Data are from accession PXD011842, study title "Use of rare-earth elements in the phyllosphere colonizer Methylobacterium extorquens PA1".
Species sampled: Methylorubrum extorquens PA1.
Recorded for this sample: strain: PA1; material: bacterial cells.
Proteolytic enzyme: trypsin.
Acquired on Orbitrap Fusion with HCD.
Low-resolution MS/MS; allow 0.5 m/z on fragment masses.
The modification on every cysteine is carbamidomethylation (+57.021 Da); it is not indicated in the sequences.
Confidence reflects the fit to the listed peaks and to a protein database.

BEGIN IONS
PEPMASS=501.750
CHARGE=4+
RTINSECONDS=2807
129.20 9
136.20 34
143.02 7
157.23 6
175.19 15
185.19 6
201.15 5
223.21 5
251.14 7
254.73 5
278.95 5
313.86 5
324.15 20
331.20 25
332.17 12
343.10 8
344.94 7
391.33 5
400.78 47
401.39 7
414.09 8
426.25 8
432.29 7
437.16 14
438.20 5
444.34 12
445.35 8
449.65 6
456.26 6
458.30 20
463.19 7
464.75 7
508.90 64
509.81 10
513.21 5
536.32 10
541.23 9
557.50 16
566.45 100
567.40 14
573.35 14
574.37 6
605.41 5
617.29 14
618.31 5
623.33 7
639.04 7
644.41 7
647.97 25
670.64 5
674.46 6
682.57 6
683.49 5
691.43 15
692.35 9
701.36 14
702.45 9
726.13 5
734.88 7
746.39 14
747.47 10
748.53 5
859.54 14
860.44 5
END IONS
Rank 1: ADHIVSSYDTDLENLRR
Confidence in the match: very high
PTMs: none
Molecular formula: C84H134N26O31
Monoisotopic mass: 2002.9708 Da
Explained intensity: 55%
Bonds covered: 11 of 16
From protein: Phosphate-specific transport system accessory protein PhoU (phoU, A0A1S1P8I1)
Position in protein: 2-18
Measured neutral mass: 2002.971 Da
Order taken from the database: A1-H3, I4-V5, L12-N14
Explained peaks:
- 175.19: y1
- 331.20: y2
- 444.34: y3
- 400.78: y6²⁺
- 458.30: y7²⁺
- 508.90: y8²⁺
- 566.45: y9²⁺
- 647.97: y10²⁺
- 691.43: y11²⁺
- 734.88: y12²⁺
- 324.15: b3
- 536.32: b5
- 623.33: b6
- 557.50: y9-H2O²⁺
- 605.41: b6-H2O
- 437.16: b4 or b8²⁺
- 136.20: Imm-Y